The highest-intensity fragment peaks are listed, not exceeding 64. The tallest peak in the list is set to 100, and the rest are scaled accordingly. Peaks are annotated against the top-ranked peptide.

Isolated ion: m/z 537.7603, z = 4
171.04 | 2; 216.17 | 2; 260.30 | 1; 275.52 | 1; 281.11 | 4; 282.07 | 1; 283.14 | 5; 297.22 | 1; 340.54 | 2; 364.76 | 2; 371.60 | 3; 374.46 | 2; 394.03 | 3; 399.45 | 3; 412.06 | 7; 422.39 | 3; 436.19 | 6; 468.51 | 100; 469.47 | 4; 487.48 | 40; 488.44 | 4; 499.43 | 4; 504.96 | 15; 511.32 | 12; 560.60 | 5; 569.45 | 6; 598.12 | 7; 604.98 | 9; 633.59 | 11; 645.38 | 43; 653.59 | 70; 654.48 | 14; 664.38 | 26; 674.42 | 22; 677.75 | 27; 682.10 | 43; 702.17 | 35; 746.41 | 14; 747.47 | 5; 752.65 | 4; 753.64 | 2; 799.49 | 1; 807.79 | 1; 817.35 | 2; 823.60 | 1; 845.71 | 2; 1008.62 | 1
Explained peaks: y(5) (499.43), y(10) 2+ (504.96), y(11) 2+ (569.45), y(12) 2+ (604.98), y(13) 2+ (653.59), y(13) 3+ (436.19), y(14) 2+ (702.17), y(14) 3+ (468.51), y(20) 3+ (674.42), b(7) (746.41), b(8) 2+ (422.39), b(6) or y(19) 3+ (645.38)
Interpretation: (cam)-ASGDKETPPAEGEGHEAPIAK
Probability: 0.50
Alternative assignments: ASGDKE(cam)TPPAEGEGHEAPIAK (prob. 0.10); ASGD(cam)KETPPAEGEGHEAPIAK (prob. 0.10); another sequence or form (prob. 0.30)
Localization is not certain.

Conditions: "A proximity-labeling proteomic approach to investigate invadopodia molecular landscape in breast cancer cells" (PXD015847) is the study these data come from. The analysed material came from Homo sapiens. Recorded for this sample: strain: MDA-MB-231; material: cells; extract: avidin pulldown of biotinylated proteins. The proteins had been digested by trypsin. Source instrument: LTQ Orbitrap Velos. Fragment masses are of low resolution, good to about 0.5 m/z.